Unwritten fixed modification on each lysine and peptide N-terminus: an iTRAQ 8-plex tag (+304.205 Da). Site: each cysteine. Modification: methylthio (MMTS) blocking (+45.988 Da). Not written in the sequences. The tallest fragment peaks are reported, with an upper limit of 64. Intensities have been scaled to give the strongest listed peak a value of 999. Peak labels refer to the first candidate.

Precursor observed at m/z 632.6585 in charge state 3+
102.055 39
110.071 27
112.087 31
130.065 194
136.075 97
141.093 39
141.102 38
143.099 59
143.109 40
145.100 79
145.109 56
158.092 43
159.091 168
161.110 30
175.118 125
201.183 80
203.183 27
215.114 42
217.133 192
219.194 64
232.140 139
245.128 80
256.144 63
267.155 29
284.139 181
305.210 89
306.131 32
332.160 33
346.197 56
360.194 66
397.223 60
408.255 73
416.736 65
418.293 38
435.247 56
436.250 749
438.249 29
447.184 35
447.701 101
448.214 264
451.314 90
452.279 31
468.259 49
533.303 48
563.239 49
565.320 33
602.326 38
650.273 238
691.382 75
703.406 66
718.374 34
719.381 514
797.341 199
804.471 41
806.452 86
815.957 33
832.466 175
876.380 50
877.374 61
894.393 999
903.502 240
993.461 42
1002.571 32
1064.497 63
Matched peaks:
102.06: immonium E
112.09: immonium R-NH3
158.09: y1-NH3+
159.09: immonium W
175.12: y1+
215.11: y2-NH3+
217.13: internal PF-CO
232.14: y2+
245.13: internal PF
256.14: internal PW-CO
284.14: internal PW
305.21: tag ion
332.16: internal PFS
397.22: internal PWL
408.26: a1+
436.25: b1+
447.18: internal PFSD
447.70: y8++
448.21: y4+
468.26: internal PWLA
533.30: b2+
563.24: y5+
650.27: y6+
691.38: a3+
719.38: b3+
797.34: y7+
804.47: a4+
832.47: b4+
876.38: y8-H2O+
877.37: y8-NH3+
894.39: y8+
903.50: b5+
993.46: y9+
1002.57: b6+
1064.50: y10+
Suggested sequence: MPWLAVPFSDSEGR
Confidence: 99%
Modifications: only the fixed ones | Monoisotopic mass: 1894.9554 Da | Mass error: -0.9 ppm | Explained intensity: 77% | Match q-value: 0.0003 | Order not shown by the fragments: S11-E12

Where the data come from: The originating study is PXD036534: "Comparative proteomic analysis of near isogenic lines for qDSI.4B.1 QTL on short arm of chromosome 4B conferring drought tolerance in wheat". Taxonomy: Triticum aestivum. Conditions of this sample: strain: near-isogenic line pair qDSI.4B.1-8; material: flag leaf; time: 7 days after anthesis; fraction: 8. The digesting enzyme was trypsin. Which instrument? Q Exactive HF.